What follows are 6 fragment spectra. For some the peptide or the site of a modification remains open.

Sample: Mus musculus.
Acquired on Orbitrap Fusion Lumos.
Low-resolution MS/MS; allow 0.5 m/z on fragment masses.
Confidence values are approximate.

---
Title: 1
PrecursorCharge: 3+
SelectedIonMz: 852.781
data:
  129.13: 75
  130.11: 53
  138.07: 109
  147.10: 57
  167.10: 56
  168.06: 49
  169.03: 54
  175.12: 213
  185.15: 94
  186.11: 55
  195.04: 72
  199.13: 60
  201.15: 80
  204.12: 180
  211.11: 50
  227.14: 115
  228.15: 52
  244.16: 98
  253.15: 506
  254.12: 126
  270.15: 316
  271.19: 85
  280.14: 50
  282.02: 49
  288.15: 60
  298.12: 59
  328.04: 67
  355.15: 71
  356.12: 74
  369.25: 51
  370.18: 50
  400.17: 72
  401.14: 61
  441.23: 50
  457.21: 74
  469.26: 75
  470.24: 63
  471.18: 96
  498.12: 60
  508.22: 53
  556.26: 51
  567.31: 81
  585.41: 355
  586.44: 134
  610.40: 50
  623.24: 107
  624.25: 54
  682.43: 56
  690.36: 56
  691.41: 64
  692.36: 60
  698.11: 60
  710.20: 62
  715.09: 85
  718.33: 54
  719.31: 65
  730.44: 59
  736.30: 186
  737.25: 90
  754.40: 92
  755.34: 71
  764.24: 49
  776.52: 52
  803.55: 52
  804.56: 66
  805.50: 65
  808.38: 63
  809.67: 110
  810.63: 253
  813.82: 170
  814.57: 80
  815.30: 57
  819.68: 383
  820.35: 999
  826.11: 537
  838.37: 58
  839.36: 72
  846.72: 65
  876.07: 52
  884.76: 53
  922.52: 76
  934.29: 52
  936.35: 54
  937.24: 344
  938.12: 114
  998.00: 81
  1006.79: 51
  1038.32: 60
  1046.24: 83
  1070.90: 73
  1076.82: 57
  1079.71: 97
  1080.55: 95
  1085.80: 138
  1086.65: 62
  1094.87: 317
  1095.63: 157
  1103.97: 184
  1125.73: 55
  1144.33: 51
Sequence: no confident match

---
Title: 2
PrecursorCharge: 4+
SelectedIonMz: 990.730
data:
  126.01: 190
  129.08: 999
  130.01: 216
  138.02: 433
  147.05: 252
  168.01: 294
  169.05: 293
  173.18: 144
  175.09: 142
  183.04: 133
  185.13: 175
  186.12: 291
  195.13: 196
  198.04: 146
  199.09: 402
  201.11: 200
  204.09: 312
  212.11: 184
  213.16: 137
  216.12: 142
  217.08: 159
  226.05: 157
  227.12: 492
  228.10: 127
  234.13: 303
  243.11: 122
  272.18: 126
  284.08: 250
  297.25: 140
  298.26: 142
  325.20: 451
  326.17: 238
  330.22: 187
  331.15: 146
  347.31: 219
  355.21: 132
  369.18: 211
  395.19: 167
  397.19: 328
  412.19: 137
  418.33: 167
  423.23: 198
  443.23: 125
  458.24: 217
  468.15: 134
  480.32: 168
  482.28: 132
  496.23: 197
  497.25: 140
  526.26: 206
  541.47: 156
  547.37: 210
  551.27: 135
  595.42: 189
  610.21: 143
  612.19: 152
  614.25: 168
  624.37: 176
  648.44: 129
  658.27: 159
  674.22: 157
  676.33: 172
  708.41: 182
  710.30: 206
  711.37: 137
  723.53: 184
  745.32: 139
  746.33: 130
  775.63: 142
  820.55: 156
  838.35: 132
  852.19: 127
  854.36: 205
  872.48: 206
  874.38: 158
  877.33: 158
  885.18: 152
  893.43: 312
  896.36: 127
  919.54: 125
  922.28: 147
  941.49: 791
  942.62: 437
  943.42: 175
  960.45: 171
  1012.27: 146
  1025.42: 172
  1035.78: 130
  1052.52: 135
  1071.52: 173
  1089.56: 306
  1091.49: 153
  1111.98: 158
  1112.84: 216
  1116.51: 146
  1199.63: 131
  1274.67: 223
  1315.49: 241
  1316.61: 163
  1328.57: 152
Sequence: KTEVSEANTEPEPVKPEGLVVN[Deamidated]GKEEEPS[Phospho]VEEALSK
Confidence: strong
Competing matches: KTEVSEANTEPEPVKPEGLVVNGKEEEPS[Phospho]VEEALSK at M+1, very weak
Calculated monoisotopic mass: 3958.8824 Da | Backbone bonds with an ion: 14 of 35 | From protein: Beta-adducin (Add2, Q9QYB8) | Stretches of unproven order: K1-V4, S5-A7, N8-T9, P11-E12, V14-K15, E17-V30
Fragment matches under the best match: 129.08 is y1-H2O; 147.05 is y1; 212.11 is b2-H2O; 216.12 is y2-H2O; 217.08 is y2-NH3; 234.13 is y2; 347.31 is y3; 418.33 is y4; 458.24 is b4; 547.37 is y5; 658.27 is b12++ or y6-H2O; 676.33 is y6; 745.32 is b7; 820.55 is b15++; 941.49 is y9-H3PO4; 942.62 is y9-H3PO4 isotope; 960.45 is b9; 1071.52 is b10-H2O; 1089.56 is b10; 1112.84 is y20++; 1199.63 is y11-H3PO4; 1274.67 is y23++; 1315.49 is b12; 1316.61 is b12 isotope; 1328.57 is y12-H3PO4

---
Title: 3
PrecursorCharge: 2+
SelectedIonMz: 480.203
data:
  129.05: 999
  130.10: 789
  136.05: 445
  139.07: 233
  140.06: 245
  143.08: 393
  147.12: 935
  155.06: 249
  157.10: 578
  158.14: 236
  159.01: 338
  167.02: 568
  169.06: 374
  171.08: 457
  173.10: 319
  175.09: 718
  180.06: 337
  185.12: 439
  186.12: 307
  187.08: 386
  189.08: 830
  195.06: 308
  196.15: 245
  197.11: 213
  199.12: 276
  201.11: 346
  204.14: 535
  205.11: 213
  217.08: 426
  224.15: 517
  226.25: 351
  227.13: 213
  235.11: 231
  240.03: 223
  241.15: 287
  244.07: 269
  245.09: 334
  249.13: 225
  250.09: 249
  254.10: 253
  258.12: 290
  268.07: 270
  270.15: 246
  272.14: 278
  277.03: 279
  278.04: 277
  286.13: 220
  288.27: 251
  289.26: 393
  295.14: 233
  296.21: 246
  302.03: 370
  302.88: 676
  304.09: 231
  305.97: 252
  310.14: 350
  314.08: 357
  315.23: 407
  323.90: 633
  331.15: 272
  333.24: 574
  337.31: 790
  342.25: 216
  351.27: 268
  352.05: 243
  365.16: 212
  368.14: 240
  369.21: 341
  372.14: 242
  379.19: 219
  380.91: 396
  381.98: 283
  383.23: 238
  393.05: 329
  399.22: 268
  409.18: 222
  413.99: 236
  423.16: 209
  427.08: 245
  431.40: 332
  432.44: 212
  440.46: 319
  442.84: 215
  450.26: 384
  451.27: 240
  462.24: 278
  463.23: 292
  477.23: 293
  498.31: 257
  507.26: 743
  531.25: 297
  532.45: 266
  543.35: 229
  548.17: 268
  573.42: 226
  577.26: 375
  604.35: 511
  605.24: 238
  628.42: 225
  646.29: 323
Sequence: TSS[Phospho]PGGAFR
Confidence: strong
Competing matches: none
Calculated monoisotopic mass: 958.3910 Da | Backbone bonds with an ion: 5 of 8 | From protein: Small conductance calcium-activated potassium channel protein 2 (Kcnn2, P58390) | Stretches of unproven order: T1-S2, G6-F8
Fragment matches: 157.10 is y1-H2O; 171.08 is b2-H2O; 175.09 is y1; 189.08 is b2; 258.12 is b3-H3PO4; 431.40 is precursor-H3PO4++; 450.26 is y4; 507.26 is y5; 604.35 is y6; 605.24 is y6 isotope

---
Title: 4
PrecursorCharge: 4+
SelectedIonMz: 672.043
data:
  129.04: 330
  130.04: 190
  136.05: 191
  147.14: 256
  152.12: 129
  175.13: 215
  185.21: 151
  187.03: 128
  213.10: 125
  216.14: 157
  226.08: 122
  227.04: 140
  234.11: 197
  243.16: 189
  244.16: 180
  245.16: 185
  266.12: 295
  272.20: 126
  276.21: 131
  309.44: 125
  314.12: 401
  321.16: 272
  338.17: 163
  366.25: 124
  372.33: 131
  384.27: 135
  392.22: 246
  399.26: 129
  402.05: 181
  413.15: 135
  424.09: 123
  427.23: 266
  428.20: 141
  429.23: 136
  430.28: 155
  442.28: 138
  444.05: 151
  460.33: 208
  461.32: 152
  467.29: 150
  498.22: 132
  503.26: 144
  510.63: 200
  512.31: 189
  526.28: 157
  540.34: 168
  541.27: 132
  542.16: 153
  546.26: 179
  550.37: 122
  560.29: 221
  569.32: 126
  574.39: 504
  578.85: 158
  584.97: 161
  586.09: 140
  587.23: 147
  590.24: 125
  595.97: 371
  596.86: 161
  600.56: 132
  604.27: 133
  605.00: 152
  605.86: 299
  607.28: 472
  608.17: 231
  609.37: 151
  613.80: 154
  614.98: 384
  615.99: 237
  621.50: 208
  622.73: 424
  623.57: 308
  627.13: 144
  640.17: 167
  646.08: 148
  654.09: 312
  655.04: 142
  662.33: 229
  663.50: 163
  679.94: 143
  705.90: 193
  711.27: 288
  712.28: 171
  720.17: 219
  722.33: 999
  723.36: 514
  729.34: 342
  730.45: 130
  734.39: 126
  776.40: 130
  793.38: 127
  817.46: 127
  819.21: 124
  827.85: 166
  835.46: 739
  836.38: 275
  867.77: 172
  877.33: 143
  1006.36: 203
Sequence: LEHSKES[Phospho]QESADQSDVIDSQASSK
Confidence: weak
Competing matches: LEHS[Phospho]KESQESADQSDVIDSQASSK, very weak; LEHSKESQES[Phospho]ADQSDVIDSQASSK, very weak
From protein: Osteopontin (Spp1, P10923)
Fragment matches under the best match: 129.04 is y1-H2O; 147.14 is y1; 216.14 is y2-H2O; 234.11 is y2; 243.16 is b2; 321.16 is y3; 392.22 is y4; 467.29 is b4; 503.26 is y5-NH3; 590.24 is y6-NH3; 605.00 is b11-H3PO4++; 607.28 is y6; 608.17 is y6 isotope; 622.73 is b17-H3PO4+++; 654.09 is b11++; 662.33 is b12-H3PO4++; 711.27 is b12++; 722.33 is y7; 723.36 is y7 isotope; 793.38 is b7-H3PO4; 835.46 is y8; 836.38 is y8 isotope

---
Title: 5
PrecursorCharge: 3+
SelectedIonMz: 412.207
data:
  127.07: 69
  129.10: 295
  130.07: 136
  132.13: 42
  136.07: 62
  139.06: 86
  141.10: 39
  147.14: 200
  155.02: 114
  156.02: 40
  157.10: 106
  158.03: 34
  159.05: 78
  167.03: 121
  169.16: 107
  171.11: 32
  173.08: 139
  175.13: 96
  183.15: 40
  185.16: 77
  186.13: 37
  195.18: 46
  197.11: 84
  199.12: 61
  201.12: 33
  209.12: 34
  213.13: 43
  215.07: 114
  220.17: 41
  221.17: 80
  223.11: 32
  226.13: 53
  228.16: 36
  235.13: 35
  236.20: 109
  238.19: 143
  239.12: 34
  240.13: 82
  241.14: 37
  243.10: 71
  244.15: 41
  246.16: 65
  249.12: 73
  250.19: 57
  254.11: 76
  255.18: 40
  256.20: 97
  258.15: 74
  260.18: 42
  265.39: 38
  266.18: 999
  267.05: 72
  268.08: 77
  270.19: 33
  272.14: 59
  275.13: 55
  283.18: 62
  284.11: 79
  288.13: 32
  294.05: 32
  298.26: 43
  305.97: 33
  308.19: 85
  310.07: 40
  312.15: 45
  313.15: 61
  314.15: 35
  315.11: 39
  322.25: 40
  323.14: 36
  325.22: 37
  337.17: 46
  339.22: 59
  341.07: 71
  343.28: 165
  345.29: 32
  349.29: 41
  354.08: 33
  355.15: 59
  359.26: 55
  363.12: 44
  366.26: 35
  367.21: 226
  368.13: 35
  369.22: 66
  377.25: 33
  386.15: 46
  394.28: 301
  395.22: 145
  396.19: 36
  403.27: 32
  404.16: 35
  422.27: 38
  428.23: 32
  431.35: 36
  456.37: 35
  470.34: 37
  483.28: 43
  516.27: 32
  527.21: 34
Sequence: QHKS[Phospho]RLETR
Confidence: moderate
Competing matches: QHKSRLET[Phospho]R, very weak
From protein: Dystrophin-related protein 2 (Drp2, Q05AA6)
Fragment matches under the best match: 157.10 is y1-H2O; 175.13 is y1; 238.19 is a2; 240.13 is b5+++; 266.18 is b2; 394.28 is b3

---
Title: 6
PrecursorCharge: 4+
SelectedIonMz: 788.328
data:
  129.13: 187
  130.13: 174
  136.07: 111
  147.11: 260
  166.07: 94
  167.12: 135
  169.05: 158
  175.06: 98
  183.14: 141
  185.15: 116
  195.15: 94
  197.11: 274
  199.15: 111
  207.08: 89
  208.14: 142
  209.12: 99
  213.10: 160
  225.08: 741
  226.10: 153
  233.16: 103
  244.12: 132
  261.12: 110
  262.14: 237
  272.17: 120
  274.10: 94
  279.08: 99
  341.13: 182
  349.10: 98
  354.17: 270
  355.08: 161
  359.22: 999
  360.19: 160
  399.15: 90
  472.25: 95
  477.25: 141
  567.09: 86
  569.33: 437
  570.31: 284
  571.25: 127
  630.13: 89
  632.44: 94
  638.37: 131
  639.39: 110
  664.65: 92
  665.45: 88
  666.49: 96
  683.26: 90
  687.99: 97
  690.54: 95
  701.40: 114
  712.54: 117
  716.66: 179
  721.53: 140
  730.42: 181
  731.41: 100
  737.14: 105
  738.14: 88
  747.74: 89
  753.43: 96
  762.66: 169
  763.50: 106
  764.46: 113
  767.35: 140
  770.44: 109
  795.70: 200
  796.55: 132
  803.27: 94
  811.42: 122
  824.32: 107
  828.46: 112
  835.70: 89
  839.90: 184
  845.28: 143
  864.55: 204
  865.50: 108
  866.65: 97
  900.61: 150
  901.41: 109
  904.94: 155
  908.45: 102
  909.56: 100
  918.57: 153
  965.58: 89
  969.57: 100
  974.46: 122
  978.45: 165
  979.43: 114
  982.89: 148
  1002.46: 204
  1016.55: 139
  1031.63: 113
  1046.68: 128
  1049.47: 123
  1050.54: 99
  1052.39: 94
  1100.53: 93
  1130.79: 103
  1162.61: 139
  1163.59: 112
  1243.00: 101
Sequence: SHETDGGS[Phospho]AHGDEEDDGPHFEPVVPLPDK
Confidence: moderate
Competing matches: SHET[Phospho]DGGSAHGDEEDDGPHFEPVVPLPDK, very weak
From protein: E3 SUMO-protein ligase RanBP2 (Ranbp2, Q9ERU9)
Fragment matches under the best match: 129.13 is y1-H2O; 147.11 is y1; 197.11 is a2; 207.08 is b2-H2O; 225.08 is b2; 244.12 is y2-H2O; 262.14 is y2; 354.17 is b3; 359.22 is y3; 360.19 is y3 isotope; 472.25 is y4; 569.33 is y5; 811.42 is b16-H3PO4++; 824.32 is b9-H3PO4; 839.90 is b17-H3PO4++; 864.55 is y8; 865.50 is y8 isotope; 1046.68 is y19++